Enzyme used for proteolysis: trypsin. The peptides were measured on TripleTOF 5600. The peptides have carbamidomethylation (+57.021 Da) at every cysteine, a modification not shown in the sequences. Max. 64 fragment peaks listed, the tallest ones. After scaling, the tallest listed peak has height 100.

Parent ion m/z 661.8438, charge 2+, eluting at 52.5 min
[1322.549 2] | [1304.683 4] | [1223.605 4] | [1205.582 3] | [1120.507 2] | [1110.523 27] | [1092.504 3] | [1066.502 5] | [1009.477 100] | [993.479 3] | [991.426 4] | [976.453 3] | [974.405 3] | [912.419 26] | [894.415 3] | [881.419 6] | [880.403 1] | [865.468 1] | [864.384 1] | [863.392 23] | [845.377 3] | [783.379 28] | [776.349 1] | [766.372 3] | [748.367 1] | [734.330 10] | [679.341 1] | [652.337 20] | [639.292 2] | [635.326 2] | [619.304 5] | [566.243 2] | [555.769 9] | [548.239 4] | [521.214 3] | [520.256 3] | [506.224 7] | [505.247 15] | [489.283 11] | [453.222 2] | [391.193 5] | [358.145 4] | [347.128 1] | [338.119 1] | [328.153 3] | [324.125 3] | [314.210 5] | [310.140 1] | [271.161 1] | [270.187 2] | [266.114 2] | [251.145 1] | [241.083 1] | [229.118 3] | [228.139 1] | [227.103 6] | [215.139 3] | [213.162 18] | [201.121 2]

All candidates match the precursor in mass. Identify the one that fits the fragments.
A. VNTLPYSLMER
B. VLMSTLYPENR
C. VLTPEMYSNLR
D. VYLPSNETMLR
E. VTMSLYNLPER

C (VLTPEMYSNLR). Matched b and y ions stand at 2 for A, 4 for B, 11 for C, 1 for D and 2 for E.

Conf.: very strong
Labelled peaks:
489.283	y4
652.337	y5
783.379	y6
912.419	y7
1009.477	y8
505.247	y8++
1110.523	y9
555.769	y9++
1223.605	y10
213.162	b2
314.210	b3
635.326	y5-NH3
894.415	y7-H2O
1092.504	y9-H2O
1205.582	y10-H2O
215.139	int(LT)
227.103	int(PE)
310.140	int(TPE-H2O)
328.153	int(TPE)
358.145	int(PEM)